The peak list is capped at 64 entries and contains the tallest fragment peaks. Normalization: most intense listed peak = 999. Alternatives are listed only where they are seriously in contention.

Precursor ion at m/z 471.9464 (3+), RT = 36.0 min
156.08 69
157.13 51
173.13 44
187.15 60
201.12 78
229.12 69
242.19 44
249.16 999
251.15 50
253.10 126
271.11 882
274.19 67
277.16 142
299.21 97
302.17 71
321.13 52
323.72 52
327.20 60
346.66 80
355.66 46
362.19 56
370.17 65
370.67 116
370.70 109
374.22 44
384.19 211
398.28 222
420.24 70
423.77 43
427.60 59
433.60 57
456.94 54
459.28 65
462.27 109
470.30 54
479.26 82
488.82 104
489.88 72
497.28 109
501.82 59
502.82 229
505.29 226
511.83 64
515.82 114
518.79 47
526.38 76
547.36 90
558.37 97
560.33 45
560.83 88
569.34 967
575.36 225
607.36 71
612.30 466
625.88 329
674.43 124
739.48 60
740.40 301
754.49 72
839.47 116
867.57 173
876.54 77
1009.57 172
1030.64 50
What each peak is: 201.12 (internal DI-CO) | 229.12 (internal DI) | 242.19 (internal IK) | 249.16 (a2) | 251.15 (internal IH) | 253.10 (y2-H2O) | 271.11 (y2) | 277.16 (b2) | 299.21 (internal IKG) | 362.19 (y6-NH3++) | 370.70 (y6++) | 384.19 (y3) | 398.28 (internal KGIV) | 420.24 (y7++) | 459.28 (b8++) | 462.27 (b4) | 470.30 (internal KDII) | 479.26 (y4-H2O) | 497.28 (y4) | 505.29 (y9++) | 515.82 (b9++) | 547.36 (a5) | 560.33 (y10-H2O++) | 560.83 (y10-NH3++) | 569.34 (y10++) | 575.36 (b5) | 612.30 (y5) | 625.88 (y11++) | 674.43 (b6) | 740.40 (y6) | 839.47 (y7) | 1009.57 (y9) | 1030.64 (b9)
Proposed peptides:
  YIKGIVKDIIHD, high, 99%
Chemical formula: C66H108N16O18
Theoretical neutral mass: 1412.8028 Da
Precursor mass error: +10.3 ppm
Matched intensity: 75%
From protein: Large ribosomal subunit protein uL2 (RPL8, P62917)
Location: 40-51
Observed mass: 1412.817 Da

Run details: The sample is from Homo sapiens. Conditions of this sample: strain: Karpas-1106P; material: cells (cell line); health: primary mediastinal large B-cell lymphoma; extract: HLA class-I bound peptides (W6/32 immunopurification). Peptides analyzed as is, no protease digest. The spectra come from Q Exactive, and fragmentation was by HCD.